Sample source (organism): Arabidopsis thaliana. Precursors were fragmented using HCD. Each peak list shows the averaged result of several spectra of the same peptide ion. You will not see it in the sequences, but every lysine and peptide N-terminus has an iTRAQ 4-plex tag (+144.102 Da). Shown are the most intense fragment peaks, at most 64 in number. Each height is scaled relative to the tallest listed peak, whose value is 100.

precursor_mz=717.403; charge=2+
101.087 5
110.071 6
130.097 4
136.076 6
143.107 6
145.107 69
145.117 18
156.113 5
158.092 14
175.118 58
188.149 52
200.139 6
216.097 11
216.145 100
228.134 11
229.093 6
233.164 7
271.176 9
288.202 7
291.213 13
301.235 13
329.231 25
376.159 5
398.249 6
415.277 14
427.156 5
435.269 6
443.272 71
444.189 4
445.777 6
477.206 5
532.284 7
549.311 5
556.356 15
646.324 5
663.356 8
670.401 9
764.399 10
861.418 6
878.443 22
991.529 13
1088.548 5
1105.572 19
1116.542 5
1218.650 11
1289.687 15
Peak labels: 145.107 intact tag, 158.092 y1-NH3+, 175.118 y1+, 188.149 a1+, 200.139 internal IN-CO, 216.097 internal NT, 216.145 b1+, 228.134 internal IN, 229.093 internal NN, 271.176 y2-NH3+, 288.202 y2+, 301.235 a2+, 329.231 b2+, 376.159 internal NNF, 415.277 a3+, 435.269 y3+, 443.272 b3+, 444.189 internal NTNN, 477.206 internal TNNF, 532.284 y4-NH3+, 549.311 y4+, 556.356 b4+, 646.324 y5-NH3+, 663.356 y5+, 670.401 b5+, 764.399 y6+, 861.418 y7-NH3+, 878.443 y7+, 991.529 y8+, 1088.548 y9-NH3+, 1105.572 y9+, 1218.650 y10+
ID: AINLNTNNFIR (confident)
Modified residues: only the fixed ones; Molecular formula: C60[13C]3H104N19[15N]O18; Calculated monoisotopic mass: 1432.7908 Da; Matched intensity: 85%; Bonds covered: 10 of 10; Species: Arabidopsis thaliana; Order not fixed by the main ion series: none